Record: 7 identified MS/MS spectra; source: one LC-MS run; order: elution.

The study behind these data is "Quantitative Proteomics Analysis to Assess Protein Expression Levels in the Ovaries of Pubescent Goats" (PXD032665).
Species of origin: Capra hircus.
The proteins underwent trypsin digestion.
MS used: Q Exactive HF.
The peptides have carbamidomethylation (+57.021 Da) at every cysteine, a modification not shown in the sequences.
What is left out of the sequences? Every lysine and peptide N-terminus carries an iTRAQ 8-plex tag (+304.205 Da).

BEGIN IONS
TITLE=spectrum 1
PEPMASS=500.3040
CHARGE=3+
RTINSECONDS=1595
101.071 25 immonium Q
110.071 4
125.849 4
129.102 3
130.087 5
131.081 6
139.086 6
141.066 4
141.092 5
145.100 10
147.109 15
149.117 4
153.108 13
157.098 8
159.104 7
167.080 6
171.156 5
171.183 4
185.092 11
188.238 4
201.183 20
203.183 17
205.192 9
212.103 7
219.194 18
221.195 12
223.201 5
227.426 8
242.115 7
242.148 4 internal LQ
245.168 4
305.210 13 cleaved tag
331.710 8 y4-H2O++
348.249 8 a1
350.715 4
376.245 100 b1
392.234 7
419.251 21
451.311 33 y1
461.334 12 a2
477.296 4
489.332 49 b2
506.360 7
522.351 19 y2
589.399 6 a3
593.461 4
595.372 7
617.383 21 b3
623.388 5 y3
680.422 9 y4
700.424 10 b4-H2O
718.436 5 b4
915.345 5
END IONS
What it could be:
#1 ALQTTGTAK	0.99
PTMs: only the fixed ones
Share of listed intensity explained: 53%
Neutral mass: 1497.890 Da
Residues the ladder does not order: none

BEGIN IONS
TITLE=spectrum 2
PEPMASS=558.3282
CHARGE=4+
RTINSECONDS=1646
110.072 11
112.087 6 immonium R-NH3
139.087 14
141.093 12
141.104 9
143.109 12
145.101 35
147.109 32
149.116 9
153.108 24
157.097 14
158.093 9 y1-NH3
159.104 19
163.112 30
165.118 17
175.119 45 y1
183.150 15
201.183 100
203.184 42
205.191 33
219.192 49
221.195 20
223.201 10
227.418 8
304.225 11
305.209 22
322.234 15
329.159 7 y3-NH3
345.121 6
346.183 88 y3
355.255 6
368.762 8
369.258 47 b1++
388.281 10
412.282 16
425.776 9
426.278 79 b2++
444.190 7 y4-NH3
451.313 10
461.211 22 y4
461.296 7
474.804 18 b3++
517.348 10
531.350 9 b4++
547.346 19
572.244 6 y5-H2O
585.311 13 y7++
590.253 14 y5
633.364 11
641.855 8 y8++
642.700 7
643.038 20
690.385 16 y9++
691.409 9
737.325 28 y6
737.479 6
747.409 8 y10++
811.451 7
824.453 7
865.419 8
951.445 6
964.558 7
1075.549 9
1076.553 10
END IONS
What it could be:
#1 KNPIKFEDGNR	0.99
PTMs: only the fixed ones
Share of listed intensity explained: 36%
Neutral mass: 2229.284 Da
Residues the ladder does not order: G9-N10

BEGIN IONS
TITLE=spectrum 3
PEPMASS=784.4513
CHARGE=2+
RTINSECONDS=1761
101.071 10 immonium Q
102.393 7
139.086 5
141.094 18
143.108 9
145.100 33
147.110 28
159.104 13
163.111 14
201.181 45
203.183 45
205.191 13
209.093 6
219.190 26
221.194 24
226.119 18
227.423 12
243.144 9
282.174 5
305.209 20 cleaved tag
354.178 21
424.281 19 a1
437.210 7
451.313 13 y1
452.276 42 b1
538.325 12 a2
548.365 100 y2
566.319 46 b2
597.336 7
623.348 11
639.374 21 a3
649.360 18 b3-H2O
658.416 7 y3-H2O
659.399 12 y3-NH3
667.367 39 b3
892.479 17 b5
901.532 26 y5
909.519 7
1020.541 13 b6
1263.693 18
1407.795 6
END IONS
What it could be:
#1 FNTPQQPK	0.99
PTMs: only the fixed ones
Share of listed intensity explained: 51%
Neutral mass: 1566.888 Da
Residues the ladder does not order: P4-Q5

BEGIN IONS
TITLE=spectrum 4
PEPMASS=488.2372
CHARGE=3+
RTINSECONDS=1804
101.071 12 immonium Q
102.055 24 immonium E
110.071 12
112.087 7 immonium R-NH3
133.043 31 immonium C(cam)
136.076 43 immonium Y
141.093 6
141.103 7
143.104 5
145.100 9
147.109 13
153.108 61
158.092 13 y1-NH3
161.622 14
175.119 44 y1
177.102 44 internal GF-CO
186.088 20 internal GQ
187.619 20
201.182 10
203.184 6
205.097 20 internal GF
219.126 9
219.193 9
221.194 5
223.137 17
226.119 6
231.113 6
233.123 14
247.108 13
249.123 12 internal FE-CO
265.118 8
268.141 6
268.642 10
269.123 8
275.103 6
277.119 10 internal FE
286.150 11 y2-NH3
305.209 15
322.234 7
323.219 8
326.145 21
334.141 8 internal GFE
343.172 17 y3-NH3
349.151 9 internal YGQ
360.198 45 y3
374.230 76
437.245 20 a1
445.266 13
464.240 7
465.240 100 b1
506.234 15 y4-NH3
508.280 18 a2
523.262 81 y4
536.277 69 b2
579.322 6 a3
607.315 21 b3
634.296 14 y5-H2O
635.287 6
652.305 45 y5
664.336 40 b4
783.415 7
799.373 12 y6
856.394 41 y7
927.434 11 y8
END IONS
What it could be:
#1 CAAGFEYGQR	0.99
PTMs: only the fixed ones
Share of listed intensity explained: 66%
Neutral mass: 1461.690 Da
Residues the ladder does not order: G8-Q9

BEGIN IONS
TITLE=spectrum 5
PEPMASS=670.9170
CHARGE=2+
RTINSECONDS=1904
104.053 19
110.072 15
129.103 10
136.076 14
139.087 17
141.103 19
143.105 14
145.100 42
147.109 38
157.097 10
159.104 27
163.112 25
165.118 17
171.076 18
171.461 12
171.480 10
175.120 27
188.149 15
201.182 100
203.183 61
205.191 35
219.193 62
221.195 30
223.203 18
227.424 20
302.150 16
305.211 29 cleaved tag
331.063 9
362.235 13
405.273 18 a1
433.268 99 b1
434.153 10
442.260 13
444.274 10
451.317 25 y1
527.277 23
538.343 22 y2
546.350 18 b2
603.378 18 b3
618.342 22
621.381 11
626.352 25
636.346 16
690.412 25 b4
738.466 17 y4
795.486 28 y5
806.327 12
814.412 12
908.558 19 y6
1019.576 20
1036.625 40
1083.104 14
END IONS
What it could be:
#1 QLGSLSK	0.98
PTMs: only the fixed ones
Share of listed intensity explained: 25%
Neutral mass: 1339.819 Da
Residues the ladder does not order: none

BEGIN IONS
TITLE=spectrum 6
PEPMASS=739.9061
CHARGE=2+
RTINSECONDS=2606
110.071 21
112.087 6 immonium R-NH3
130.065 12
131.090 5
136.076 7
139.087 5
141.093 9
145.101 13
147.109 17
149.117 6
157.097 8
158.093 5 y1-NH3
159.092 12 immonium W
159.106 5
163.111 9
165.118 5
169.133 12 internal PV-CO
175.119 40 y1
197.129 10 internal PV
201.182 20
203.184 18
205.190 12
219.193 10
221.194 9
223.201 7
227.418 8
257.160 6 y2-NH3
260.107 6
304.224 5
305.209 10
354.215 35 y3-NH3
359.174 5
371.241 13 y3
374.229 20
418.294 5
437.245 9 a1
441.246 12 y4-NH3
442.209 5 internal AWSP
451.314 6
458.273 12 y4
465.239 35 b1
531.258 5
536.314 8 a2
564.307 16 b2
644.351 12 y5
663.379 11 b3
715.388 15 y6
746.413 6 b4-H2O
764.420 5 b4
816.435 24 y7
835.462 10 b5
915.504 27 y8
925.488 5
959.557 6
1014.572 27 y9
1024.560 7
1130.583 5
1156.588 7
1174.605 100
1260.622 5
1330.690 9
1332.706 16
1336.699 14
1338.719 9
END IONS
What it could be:
#1 CVVTAWSPVR	0.99
PTMs: only the fixed ones
Share of listed intensity explained: 45%
Neutral mass: 1477.798 Da
Residues the ladder does not order: P8-V9

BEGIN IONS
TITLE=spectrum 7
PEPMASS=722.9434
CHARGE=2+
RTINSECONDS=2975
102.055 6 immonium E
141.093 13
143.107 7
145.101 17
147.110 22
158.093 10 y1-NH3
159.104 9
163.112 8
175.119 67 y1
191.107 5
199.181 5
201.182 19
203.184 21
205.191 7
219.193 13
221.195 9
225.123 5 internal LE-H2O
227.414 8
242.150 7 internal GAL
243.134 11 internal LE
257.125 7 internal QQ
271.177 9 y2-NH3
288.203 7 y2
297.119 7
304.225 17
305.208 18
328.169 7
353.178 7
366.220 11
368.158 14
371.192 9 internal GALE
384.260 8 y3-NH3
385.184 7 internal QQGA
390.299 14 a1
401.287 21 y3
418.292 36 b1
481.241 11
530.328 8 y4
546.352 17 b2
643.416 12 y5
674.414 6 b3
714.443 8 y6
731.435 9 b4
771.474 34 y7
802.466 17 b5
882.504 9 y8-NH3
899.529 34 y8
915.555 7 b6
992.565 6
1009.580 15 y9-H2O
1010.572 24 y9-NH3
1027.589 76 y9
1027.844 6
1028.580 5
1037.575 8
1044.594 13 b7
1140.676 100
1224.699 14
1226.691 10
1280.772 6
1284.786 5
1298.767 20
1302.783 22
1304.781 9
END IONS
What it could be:
#1 IQQGALELLR	0.99
PTMs: only the fixed ones
Share of listed intensity explained: 52%
Neutral mass: 1443.872 Da
Residues the ladder does not order: none